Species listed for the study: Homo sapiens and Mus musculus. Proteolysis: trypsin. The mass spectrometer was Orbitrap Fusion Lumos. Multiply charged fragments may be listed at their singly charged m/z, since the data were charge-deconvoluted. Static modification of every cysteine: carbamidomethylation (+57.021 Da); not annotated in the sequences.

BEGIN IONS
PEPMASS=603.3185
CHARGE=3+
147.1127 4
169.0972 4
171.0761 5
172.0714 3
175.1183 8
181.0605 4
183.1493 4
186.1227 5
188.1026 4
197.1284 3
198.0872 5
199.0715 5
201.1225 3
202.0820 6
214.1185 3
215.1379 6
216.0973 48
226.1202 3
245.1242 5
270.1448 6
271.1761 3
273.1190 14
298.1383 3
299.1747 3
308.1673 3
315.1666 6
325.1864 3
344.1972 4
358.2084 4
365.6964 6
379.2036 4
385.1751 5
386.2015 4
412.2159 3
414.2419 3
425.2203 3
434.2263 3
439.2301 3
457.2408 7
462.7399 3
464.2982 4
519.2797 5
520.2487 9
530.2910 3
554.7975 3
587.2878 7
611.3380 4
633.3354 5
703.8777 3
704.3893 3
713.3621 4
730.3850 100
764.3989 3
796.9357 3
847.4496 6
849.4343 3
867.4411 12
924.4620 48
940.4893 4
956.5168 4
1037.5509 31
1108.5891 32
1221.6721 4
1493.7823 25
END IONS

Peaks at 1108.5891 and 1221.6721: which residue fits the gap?
Observed 113.0830, residue mass 113.0841, matched to leucine or isoleucine (L/I).

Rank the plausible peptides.
1) TNVSGGAIALGHPLGGSGSR (99%)

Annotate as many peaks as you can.
175.1183 (y1); 186.1227 (NV-CO internal); 188.1026 (a2); 198.0872 (b2-H2O); 199.0715 (b2-NH3); 202.0820 (SGG internal); 214.1185 (NV internal); 216.0973 (b2); 245.1242 (y2-NH3); 273.1190 (SGGA internal); 298.1383 (b3-NH3); 299.1747 (GGAI internal); 308.1673 (y7-H2O++); 315.1666 (b3); 325.1864 (PLGG internal); 365.6964 (y8++); 385.1751 (b4-NH3); 425.2203 (y9-H2O++); 434.2263 (y9++); 462.7399 (y10++); 519.2797 (y11++); 520.2487 (y6); 554.7975 (y12++); 611.3380 (y13++); 633.3354 (y7); 703.8777 (y16++); 713.3621 (y8-NH3); 730.3850 (y8); 796.9357 (y18++); 849.4343 (y9-H2O); 867.4411 (y9); 924.4620 (y10); 1037.5509 (y11); 1108.5891 (y12); 1221.6721 (y13); 1493.7823 (y17)

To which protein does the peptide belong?
3-ketoacyl-CoA thiolase, mitochondrial (Acaa2, Q8BWT1, Mus musculus), residues 341 to 360.

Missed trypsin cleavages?
No site was missed.

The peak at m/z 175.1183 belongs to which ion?
m/z 175.1183 is labelled y1, which refers to the last residue (R), charge 1+.

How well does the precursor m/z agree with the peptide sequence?
Expected m/z 603.3185; deviation 0.0 ppm.